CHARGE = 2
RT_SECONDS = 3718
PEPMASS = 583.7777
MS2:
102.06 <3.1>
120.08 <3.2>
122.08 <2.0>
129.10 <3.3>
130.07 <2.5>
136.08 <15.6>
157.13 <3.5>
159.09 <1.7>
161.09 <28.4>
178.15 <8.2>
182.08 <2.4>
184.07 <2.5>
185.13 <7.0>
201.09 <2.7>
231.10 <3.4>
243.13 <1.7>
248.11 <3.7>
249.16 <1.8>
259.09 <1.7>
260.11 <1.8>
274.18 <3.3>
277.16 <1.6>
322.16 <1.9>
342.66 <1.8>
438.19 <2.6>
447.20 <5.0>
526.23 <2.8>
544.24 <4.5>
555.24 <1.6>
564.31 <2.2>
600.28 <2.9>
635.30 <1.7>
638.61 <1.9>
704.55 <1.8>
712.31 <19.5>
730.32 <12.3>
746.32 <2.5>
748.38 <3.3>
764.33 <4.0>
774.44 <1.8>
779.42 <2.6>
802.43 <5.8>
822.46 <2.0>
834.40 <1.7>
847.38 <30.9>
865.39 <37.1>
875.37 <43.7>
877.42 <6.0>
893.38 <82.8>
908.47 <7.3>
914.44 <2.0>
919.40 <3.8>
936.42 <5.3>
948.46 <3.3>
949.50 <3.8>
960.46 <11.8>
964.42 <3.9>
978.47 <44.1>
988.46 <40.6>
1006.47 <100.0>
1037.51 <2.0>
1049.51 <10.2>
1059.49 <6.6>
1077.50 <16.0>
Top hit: EEERWYLAA
Reliability: 99%
Also possible: none close
Modifications: none; Formula: C53H75N13O17; Explained intensity: 79%; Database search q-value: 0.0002; Protein match: StAR-related lipid transfer protein 3 (STARD3, Q14849); Location: 179-187; Neutral mass: 1165.541 Da; Order not fixed by the main ion series: none
Matched peaks: 161.09 [y2]; 274.18 [y3]; 779.42 [y6]; 908.47 [y7]; 1037.51 [y8]; 259.09 [b2]; 544.24 [b4]; 730.32 [b5]; 893.38 [b6]; 447.20 [b6 2+]; 1006.47 [b7]; 1077.50 [b8]; 526.23 [b4-H2O]; 712.31 [b5-H2O]; 875.37 [b6-H2O]; 438.19 [b6-H2O 2+]; 988.46 [b7-H2O]; 1059.49 [b8-H2O]; 102.06 [a1]; 231.10 [a2]; 865.39 [a6]; 978.47 [a7]; 1049.51 [a8]; 157.13 [LA-CO internal]; 185.13 [LA internal]; 249.16 [YL-CO internal]; 277.16 [YL internal]; 635.30 [ERWY internal]; 136.08 [immonium Y]; 159.09 [immonium W]

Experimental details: The material is from Homo sapiens. Conditions of this sample: strain: HCT116; material: colon cancer cells. These peptides were analyzed without prior protease digestion. What were the spectra measured on? Orbitrap Fusion Lumos.